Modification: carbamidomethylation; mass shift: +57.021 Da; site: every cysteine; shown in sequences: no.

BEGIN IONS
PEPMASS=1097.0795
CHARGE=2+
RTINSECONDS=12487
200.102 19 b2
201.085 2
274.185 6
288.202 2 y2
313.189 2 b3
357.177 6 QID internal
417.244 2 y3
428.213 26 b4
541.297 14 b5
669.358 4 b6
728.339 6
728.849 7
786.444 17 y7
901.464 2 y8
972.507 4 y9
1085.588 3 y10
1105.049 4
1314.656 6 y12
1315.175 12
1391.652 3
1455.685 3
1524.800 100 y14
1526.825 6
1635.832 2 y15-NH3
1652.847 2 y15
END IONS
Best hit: AQIDLQPINDLADGAQIELR
How sure: near certain
Other contenders: none in contention
Modified residues: none | Molecular formula: C94H157N27O33 | Calculated mass: 2192.1437 Da | Matched intensity: 81% | Bond coverage: 12 of 19 | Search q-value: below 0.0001 | From protein: Lipid/polyisoprenoid-binding YceI-like domain-containing protein (PP_0891, Q88PF9) | Organism: Pseudomonas putida | Order not fixed by the main ion series: A1-Q2, P7-I8, N9-D10, G14-I17, L19-R20

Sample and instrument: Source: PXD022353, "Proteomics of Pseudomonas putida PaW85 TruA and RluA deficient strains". Biological source: Pseudomonas putida KT2440. Conditions of this sample: strain: PaW85 (KT2440 isogenic); material: whole cells; genotype: truA deletion; medium: M9 glucose + casamino acids; time: mid-log phase. The digest was prepared with trypsin. Recorded on LTQ Orbitrap XL.